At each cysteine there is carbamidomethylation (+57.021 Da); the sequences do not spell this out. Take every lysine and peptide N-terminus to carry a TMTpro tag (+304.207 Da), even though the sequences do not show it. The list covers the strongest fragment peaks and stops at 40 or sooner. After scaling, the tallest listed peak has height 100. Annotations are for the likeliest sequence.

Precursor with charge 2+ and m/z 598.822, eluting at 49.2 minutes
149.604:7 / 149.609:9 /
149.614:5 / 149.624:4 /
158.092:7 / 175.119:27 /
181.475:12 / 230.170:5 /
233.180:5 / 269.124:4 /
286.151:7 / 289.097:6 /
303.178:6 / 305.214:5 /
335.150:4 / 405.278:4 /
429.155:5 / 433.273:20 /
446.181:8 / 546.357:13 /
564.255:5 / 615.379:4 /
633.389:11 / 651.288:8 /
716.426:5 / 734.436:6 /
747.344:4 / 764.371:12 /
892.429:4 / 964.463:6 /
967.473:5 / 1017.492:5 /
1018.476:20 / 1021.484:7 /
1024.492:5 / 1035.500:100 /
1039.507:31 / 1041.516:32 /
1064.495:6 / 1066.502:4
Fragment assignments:
  158.092 y1-NH3
  175.119 y1
  286.151 y2-NH3
  303.178 y2
  305.214 tag ion
  405.278 a1
  433.273 b1
  446.181 y3-NH3
  546.357 b2
  564.255 y4
  615.379 b3-H2O
  633.389 b3
  651.288 y5
  716.426 b4-H2O
  734.436 b4
  747.344 y6-NH3
  764.371 y6
Call: QLSTCQR (99%)
Theoretical neutral mass: 1195.6304 Da | Matched intensity: 35% | Observed mass: 1195.629 Da | Order not shown by the fragments: none

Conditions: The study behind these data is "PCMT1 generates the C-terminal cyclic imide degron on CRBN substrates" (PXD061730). Species listed for the study: Homo sapiens and Mus musculus. Recorded for this sample: run type: fraction series; material: hippocampus; tmt channels: wild type and Crbn knockout mice (4 each); fraction: 4. Enzyme: trypsin. Spectra were recorded on Orbitrap Eclipse using HCD fragmentation.